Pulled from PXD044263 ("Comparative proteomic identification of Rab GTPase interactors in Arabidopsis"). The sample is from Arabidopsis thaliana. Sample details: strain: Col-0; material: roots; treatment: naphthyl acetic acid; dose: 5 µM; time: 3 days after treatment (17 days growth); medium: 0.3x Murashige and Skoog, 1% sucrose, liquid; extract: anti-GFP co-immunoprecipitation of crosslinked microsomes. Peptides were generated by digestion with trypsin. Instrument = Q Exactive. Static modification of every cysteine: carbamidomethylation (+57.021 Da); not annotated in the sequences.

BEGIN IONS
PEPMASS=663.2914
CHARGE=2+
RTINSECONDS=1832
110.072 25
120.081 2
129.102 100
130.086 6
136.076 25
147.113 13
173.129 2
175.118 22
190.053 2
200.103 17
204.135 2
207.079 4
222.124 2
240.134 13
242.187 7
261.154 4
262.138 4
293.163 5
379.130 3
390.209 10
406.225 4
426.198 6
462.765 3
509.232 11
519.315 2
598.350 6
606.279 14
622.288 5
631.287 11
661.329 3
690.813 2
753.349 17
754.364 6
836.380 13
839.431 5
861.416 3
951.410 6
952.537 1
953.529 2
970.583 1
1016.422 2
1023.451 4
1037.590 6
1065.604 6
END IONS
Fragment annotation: 175.12 y1 +R, 390.21 y3 +SQ, 606.28 y5 +SE, 753.35 y6 +F, 240.13 b2 +(pyro)-QK, 426.20 b4 +AD, 951.41 y8-CH4SO, 222.12 b2-H2O, 293.16 b3-H2O, 509.23 b5-CH4SO, 120.08 imm(F)
ID: (pyro)-QKADM(ox)FSESQR - very high, 99%
Elemental formula: C54H84N16O21S | Mass error: -2.7 ppm | Matched intensity: 27% | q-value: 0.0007 | Neutral mass: 1324.568 Da | Order not shown by the fragments: Q1-K2, A3-D4, S7-E8, S9-Q10